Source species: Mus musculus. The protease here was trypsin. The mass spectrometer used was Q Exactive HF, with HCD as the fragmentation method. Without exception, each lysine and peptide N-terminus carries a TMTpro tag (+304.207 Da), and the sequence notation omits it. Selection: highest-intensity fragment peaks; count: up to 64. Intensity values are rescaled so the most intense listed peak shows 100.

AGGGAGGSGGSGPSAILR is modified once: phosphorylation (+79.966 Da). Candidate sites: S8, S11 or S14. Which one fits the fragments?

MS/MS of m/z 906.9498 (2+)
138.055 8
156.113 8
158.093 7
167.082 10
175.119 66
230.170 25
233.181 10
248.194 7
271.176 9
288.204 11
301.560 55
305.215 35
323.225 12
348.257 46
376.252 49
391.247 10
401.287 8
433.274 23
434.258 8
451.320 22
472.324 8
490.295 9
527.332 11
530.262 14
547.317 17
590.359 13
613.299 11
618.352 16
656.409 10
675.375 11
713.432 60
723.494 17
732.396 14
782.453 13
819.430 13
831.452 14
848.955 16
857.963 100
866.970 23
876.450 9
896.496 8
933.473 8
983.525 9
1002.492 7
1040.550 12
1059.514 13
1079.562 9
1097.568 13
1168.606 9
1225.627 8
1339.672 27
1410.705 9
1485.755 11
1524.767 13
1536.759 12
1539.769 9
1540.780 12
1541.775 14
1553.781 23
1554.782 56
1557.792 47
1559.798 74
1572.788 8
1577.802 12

Modified at S11: AGGGAGGSGGS[Phospho]GPSAILR. When tested against b8 at 819.430, b9 at 876.450 and b10 at 933.473, the placement at S11 holds and the placement at S8 does not. The modification must be on S11, not on S14, to fit y6 at 656.409 and y7 at 713.432.

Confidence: high
Annotation: y1-NH3 at 158.09, y1 at 175.12, y2-NH3 at 271.18, y2 at 288.20, cleaved tag at 305.22, a1 at 348.26, b1 at 376.25, y3 at 401.29, b2 at 433.27, y4 at 472.32, b3 at 490.30, b4 at 547.32, a5 at 590.36, b5 at 618.35, y6 at 656.41, b6 at 675.38, y7 at 713.43, b7 at 732.40, y8-H3PO4 at 782.45, b8 at 819.43, precursor-H3PO4^2+ at 857.96, b9 at 876.45, y10-H3PO4 at 896.50, b10 at 933.47, y11-H3PO4 at 983.53, b11-H3PO4 at 1002.49, y12-H3PO4 at 1040.55, b12-H3PO4 at 1059.51, y13-H3PO4 at 1097.57, y14-H3PO4 at 1168.61, y15-H3PO4 at 1225.63, y17-H3PO4 at 1339.67